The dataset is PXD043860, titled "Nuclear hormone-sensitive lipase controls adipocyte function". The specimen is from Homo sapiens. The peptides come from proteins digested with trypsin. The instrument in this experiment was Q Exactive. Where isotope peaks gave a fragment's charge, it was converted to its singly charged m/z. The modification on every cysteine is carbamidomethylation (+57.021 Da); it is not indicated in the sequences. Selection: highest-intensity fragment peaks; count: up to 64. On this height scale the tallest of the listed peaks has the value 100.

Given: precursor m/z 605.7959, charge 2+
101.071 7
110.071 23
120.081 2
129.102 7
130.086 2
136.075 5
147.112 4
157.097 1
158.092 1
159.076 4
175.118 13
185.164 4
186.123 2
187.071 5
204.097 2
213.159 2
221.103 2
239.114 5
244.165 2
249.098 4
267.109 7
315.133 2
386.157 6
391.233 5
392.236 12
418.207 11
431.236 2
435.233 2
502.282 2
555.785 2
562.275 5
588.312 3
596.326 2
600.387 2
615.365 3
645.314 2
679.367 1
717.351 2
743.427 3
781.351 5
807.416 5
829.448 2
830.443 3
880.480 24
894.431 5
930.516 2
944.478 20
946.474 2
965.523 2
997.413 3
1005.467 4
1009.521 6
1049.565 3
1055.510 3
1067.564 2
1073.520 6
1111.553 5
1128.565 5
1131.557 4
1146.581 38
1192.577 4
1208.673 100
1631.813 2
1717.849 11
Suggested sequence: HEHQLMLM(ox)R
Estimated confidence: more likely than not
Runners-up: HEHQLM(ox)LMR - less likely
The fragments leave the site open.
Taxon: Homo sapiens
Neutral mass: 1209.577 Da
Ions assigned (first sequence): {"imm Q": 101.071, "imm H": 110.071, "y1-NH3": 158.092, "y1": 175.118, "a2": 239.114, "b2-H2O": 249.098, "b2": 267.109, "b3-H2O": 386.157, "y3-NH3": 418.207, "y3": 435.233, "y4-CH4SO": 502.282, "y5-CH4SO": 615.365, "b5": 645.314, "y5": 679.367, "y6": 807.416, "y7-CH4SO": 880.480, "y7": 944.478, "y8-CH4SO": 1009.521, "y8-H2O": 1055.510, "y8": 1073.520}